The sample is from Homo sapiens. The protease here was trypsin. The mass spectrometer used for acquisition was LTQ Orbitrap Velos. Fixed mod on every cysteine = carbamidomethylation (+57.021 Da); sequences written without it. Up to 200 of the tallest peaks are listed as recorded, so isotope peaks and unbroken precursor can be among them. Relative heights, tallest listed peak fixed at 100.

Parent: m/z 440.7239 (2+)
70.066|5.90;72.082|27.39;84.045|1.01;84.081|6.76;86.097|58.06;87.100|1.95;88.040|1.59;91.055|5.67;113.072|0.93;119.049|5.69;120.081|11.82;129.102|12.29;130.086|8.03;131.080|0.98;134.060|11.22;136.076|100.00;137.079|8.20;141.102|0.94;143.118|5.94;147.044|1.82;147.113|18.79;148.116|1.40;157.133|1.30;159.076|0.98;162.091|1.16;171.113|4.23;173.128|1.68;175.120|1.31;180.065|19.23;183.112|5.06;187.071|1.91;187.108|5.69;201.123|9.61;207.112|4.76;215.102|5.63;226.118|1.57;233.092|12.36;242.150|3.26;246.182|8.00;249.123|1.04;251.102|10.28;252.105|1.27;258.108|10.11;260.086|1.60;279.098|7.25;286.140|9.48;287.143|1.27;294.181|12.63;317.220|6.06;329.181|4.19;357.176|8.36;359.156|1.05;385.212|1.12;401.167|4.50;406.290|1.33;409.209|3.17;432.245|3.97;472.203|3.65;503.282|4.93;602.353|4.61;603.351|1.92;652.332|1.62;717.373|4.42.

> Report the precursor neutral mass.
879.433 Da. Working: subtract the proton mass 1.00728 from the m/z, then multiply by 2.

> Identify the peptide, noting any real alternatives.
YDVADAVK (0.99)

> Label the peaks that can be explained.
imm Y (136.08), imm V (72.08), y1 (147.11), y1-18 (129.10), a2 (251.10), ADA internal (258.11), DVA internal (286.14), VADA internal (357.18), imm Y isotope (137.08), y1-17 (130.09), y2 (246.18), b2 (279.10), imm K-17 (84.08), y3 (317.22), VA-28 internal (143.12), DV-28 internal (187.11), DV internal (215.10), y5 (503.28), y6 (602.35), DVAD internal (401.17), y7 (717.37), VA internal (171.11), y4 (432.25), y6 isotope (603.35), AD internal (187.07), imm D (88.04), y1 isotope (148.12), a2 isotope (252.11), DVA internal isotope (287.14), AD-28 internal (159.08)

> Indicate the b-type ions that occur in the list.
b2.

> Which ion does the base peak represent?
m/z 136.076 corresponds to imm Y, i.e. the immonium ion of tyrosine.

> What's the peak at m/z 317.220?
It is y3 at m/z 317.220: the last 3 residues (AVK), charge 1+.

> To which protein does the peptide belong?
Collagen alpha-5(VI) chain (COL6A5, A8TX70), residues 1121 to 1128.